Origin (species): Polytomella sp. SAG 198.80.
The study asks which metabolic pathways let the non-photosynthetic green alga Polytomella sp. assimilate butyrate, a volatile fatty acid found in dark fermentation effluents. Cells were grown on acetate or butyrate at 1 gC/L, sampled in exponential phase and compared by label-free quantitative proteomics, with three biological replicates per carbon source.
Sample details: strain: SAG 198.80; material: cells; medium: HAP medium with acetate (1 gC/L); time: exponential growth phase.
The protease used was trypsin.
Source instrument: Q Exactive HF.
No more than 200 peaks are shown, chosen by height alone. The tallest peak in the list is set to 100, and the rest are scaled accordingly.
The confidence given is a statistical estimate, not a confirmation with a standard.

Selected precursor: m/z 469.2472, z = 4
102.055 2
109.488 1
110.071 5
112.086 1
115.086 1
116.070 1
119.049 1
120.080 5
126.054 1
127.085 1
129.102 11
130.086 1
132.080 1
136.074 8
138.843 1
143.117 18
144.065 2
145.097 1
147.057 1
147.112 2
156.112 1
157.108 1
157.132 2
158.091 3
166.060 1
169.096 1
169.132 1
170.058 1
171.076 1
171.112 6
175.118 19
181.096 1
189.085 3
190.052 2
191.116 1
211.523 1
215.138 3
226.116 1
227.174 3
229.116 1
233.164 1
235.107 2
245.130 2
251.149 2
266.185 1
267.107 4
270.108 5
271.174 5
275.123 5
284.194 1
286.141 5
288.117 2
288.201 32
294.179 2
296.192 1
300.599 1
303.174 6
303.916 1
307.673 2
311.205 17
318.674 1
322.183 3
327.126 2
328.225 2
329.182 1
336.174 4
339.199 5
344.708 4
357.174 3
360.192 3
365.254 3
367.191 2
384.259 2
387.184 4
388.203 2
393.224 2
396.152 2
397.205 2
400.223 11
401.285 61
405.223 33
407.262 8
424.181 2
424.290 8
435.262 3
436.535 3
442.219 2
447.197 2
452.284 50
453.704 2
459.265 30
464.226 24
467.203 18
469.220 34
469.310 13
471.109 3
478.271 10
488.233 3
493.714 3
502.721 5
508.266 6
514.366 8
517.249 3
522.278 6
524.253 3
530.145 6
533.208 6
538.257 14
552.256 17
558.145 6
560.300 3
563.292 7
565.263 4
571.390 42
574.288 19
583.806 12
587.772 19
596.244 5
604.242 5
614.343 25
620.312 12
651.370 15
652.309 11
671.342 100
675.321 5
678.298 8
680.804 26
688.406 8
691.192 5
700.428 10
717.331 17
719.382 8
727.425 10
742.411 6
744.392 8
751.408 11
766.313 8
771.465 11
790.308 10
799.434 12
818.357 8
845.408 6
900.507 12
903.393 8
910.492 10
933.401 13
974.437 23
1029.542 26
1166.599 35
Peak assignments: y1 at 175.118, y2 at 288.201, y3 at 401.285, y4 at 514.366, y5 at 571.390, y6 at 700.428, y7 at 771.465, y8 at 900.507, y9 at 1029.542, y10 at 1166.599, y10(2+) at 583.806, y13(2+) at 744.392, b2 at 171.112, b3 at 286.141, b4 at 387.184, b8 at 845.408, b10(2+) at 552.256, b11(2+) at 587.772, b13(2+) at 680.804, y1-H2O at 157.108, y1-NH3 at 158.091, y2-NH3 at 271.174, y3-NH3 at 384.259, a2 at 143.117, internal DTA-H2O at 270.108, internal GLL at 284.194, internal DTA at 288.117, internal AIH at 322.183, internal IHH at 388.203, internal IHHE at 517.249, internal HHEE at 533.208, imm E at 102.055, imm H at 110.071, imm R-NH3 at 112.086
Peptide call: GLDTAIHHEEAEGLLLR
How sure: almost certain
Precursor mass error: -5.2 ppm
Intensity explained: 34%
Bond coverage: 13 of 16
Residues the ladder does not order: G1-L2, A5-H7